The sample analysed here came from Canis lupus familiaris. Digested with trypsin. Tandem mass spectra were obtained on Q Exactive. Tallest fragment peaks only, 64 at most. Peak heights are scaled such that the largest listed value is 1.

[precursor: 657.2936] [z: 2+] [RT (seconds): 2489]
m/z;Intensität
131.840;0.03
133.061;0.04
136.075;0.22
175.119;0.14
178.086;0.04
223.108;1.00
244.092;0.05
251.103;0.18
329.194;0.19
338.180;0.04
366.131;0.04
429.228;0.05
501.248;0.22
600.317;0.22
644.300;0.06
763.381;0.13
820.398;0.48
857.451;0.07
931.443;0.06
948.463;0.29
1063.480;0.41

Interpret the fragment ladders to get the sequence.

Taking the precursor at m/z 657.2936 with its charge of 2+, we get a neutral mass of 1312.573 Da.

In the y series, reading runs from the C-terminus and begins at water plus a proton (19.018):
y1 175.119: +156.101 = R
y2 338.180: +163.061 = Y
y3 501.248: +163.068 = Y
y4 600.317: +99.069 = V
y5 763.381: +163.064 = Y
y6 820.398: +57.017 = G
y7 948.463: +128.065 = Q
y8 1063.480: +115.017 = D
Subtract the last y ion from the whole peptide (MH+): 250.10 = a gap that may be S + Y (this step gives no order)

b series, N-terminal end first, starting from the mass of a proton (1.007):
b2 251.103: +250.096 = a gap that may be S + Y (this step gives no order)
b3 366.131: +115.028 = D

So far the sequence reads (250.096 Da)DQGYVYYR, with masses in place of the unread parts.

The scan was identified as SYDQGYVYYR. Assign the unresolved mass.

Gap 250.096 -> SY (250.095)
Its calculated mass is 1312.572 Da, and the precursor gives 1312.573.

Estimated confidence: 99%
What each peak is: 175.119 is y1+ +R | 338.180 is y2+ +Y | 501.248 is y3+ +Y | 600.317 is y4+ +V | 763.381 is y5+ +Y | 820.398 is y6+ +G | 948.463 is y7+ +Q | 1063.480 is y8+ +D | 251.103 is b2+ +SY | 366.131 is b3+ +D | 931.443 is y7-NH3+ | 223.108 is a2+ | 244.092 is DQ internal | 136.075 is Imm-Y